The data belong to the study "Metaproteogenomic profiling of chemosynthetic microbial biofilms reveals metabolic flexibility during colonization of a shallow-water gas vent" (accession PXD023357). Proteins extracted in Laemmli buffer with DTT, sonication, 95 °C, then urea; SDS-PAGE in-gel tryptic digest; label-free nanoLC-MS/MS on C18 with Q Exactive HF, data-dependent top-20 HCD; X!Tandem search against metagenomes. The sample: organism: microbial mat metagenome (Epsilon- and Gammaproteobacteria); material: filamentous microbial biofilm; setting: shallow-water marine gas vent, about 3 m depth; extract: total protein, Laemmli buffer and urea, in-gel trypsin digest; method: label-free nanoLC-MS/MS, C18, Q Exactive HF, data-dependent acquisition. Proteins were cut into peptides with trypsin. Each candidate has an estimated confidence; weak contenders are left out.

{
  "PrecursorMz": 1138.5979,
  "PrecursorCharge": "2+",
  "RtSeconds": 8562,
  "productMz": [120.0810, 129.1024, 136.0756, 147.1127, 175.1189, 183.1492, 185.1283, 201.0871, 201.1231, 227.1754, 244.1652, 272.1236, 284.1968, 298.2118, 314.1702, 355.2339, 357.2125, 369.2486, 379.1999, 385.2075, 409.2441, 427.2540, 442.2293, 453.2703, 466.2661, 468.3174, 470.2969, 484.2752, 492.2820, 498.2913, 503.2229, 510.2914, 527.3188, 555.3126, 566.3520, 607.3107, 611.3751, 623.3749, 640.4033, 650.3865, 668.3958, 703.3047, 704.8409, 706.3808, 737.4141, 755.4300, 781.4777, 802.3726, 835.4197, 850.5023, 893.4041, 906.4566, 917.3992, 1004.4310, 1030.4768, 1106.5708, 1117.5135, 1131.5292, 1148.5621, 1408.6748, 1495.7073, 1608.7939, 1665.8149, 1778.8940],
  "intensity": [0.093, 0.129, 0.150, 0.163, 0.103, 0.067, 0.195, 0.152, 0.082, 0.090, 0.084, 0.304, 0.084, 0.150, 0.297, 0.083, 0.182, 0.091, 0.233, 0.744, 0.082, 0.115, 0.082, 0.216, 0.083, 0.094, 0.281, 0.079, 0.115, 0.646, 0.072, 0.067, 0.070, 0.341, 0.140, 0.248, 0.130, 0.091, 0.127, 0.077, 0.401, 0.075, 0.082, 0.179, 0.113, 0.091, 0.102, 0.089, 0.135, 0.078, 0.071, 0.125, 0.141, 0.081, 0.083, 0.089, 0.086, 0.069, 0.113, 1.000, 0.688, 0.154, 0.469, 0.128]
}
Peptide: VAE[+14.0157]ALLGLSPYNQAEVDITMK
Est. probability: 45%
Alternatives: none
Fragment assignments: 1408.6748 = y12, 385.2075 = b4, 1495.7073 = y13, 498.2913 = b5, 1665.8149 = y15, 668.3958 = b7, 314.1702 = b3, 470.2969 = a5, 607.3107 = y5, 379.1999 = y3, 185.1283 = internal-AL, 357.2125 = a4, 706.3808 = y6, 147.1127 = y1, 1608.7939 = y14, 201.0871 = internal-AE, 136.0756 = Y immonium, 298.2118 = internal-ALL, 835.4197 = y7, 611.3751 = b6, 129.1024 = y1-H2O, 1778.8940 = y16, 640.4033 = a7, 906.4566 = y8, 492.2820 = y4, 1148.5621 = y10, 781.4777 = b8, 227.1754 = internal-LL, 284.1968 = internal-LLG, 355.2339 = internal-ALLG, 201.1231 = internal-LS, 704.8409 = y12 2+, 850.5023 = b9-H2O, 650.3865 = b7-H2O, 703.3047 = internal-PYNQAE, 503.2229 = internal-PYNQ, 1131.5292 = y10-NH3